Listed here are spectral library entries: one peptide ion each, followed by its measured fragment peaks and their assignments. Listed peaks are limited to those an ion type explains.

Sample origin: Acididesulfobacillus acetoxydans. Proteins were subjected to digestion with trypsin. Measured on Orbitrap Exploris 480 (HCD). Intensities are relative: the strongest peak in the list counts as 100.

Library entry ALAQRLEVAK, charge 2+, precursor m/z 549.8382
952.568=61 (b9), 914.545=63 (y8), 881.530=86 (b8), 843.497=14 (y7)
782.458=92 (b7), 541.325=15 (precursor-NH3^2+), 514.319=33 (y9^2+), 457.776=24 (y8^2+)
317.219=20 (y3), 218.151=68 (y2), 185.130=34 (b2), 157.134=57 (a2)
147.114=84 (y1), 130.087=30 (y1-NH3), 129.103=100 (y1-H2O)
How sure: secure

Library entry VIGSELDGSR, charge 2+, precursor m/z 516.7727
933.477=7 (y9), 820.385=100 (y8), 802.376=5 (y8-H2O), 763.363=7 (y7)
676.333=5 (y6), 547.289=6 (y5), 434.204=5 (y4), 319.174=16 (y3)
270.183=2 (b3), 213.161=13 (b2), 185.166=59 (a2), 175.120=9 (y1)
102.056=3 (immonium E)
How sure: secure

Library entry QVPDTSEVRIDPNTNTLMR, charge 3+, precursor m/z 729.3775
1029.530=2 (y18^2+), 979.990=100 (y17^2+), 971.481=6 (y17-NH3^2+), 970.998=2 (y17-H2O^2+)
946.484=21 (y8), 931.958=9 (b17-H2O^2+), 931.474=9 (y16^2+), 922.959=4 (y16-NH3^2+)
873.955=18 (y15^2+), 823.421=8 (y14^2+), 779.904=2 (y13^2+), 735.389=2 (y6)
723.695=4 (precursor-NH3^3+), 723.377=6 (precursor-H2O^3+), 715.391=7 (y12^2+), 653.661=12 (y17^3+)
473.739=2 (y8^2+), 228.137=10 (b2), 213.089=4 (internal-PD), 210.125=9 (y3^2+)
200.140=36 (a2), 185.093=2 (internal-PD-CO), 175.120=8 (y1), 101.072=2 (a1)
How sure: probable